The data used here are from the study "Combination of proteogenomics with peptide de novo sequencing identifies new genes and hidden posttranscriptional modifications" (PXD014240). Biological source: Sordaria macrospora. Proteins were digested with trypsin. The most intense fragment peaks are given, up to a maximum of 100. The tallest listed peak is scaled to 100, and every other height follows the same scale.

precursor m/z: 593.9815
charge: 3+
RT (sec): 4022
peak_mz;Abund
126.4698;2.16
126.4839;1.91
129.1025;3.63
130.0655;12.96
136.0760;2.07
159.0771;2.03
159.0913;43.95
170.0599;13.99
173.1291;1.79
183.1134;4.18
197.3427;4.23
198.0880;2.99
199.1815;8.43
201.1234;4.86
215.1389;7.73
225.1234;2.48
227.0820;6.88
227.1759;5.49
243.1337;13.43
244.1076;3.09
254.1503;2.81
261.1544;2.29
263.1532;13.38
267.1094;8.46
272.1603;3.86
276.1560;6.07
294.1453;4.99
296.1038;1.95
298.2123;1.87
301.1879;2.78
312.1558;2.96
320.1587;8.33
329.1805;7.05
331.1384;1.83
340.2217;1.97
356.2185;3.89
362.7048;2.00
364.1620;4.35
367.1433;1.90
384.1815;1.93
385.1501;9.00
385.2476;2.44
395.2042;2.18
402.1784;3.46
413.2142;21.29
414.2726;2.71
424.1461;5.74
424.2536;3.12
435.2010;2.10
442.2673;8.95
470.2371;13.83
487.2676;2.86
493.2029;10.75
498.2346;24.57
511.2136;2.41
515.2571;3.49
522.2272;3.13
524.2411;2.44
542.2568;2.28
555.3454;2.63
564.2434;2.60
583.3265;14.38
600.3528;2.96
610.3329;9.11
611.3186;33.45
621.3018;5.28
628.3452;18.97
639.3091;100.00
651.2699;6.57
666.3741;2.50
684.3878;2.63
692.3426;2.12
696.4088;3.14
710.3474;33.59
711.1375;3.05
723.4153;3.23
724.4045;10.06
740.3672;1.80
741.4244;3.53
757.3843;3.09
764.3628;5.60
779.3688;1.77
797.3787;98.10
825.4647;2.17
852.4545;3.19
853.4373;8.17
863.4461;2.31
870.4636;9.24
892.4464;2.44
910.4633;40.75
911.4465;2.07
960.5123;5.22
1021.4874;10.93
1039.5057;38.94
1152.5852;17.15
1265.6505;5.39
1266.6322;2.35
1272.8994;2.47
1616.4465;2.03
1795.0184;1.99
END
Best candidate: WGSALLLELSAPEHEK 0.99
Mods: none
Formula: C81H126N20O25
Monoisotopic mass: 1778.9203 Da
Precursor error: +1.3 ppm
Explained intensity: 70%
From protein: Protein PBN1 (SMACR_08100, A0A8S8ZMP2)
Residues: 378-393
Protein's organism: Sordaria macrospora
Precursor neutral mass: 1778.923 Da
Order not fixed by the main ion series: W1-G2, E15-K16
Peak annotations: 129.1025 -> y1-18 | 130.0655 -> y2-17^2 | 159.0771 -> int. SA | 159.0913 -> W immonium | 173.1291 -> int. LS-28 | 183.1134 -> int. LS-18 | 199.1815 -> int. LL-28 | 201.1234 -> int. LS | 215.1389 -> int. LE-28 | 225.1234 -> int. LE-18 | 227.1759 -> int. LL | 243.1337 -> int. LE | 244.1076 -> b2 | 254.1503 -> int. SAL-18 | 267.1094 -> int. EH | 272.1603 -> int. SAL | 276.1560 -> y2 | 298.2123 -> int. ALL | 320.1587 -> y5^2 | 329.1805 -> int. GSAL | 331.1384 -> b3 | 356.2185 -> int. LLE | 364.1620 -> int. PEH | 385.2476 -> int. SALL | 395.2042 -> y3-18 | 402.1784 -> b4 | 413.2142 -> y3 | 435.2010 -> int. APEH | 487.2676 -> a5 | 493.2029 -> int. PEHE | 515.2571 -> b5 | 524.2411 -> y4-18 | 542.2568 -> y4 | 600.3528 -> a6 | 610.3329 -> b6-18 | 621.3018 -> y5-18 | 628.3452 -> b6 | 639.3091 -> y5 | 692.3426 -> y6-18 | 710.3474 -> y6 | 723.4153 -> b7-18 | 741.4244 -> b7 | 779.3688 -> y7-18 | 797.3787 -> y7 | 852.4545 -> b8-18 | 870.4636 -> b8 | 892.4464 -> y8-18 | 910.4633 -> y8 | 1021.4874 -> y9-18 | 1039.5057 -> y9 | 1152.5852 -> y10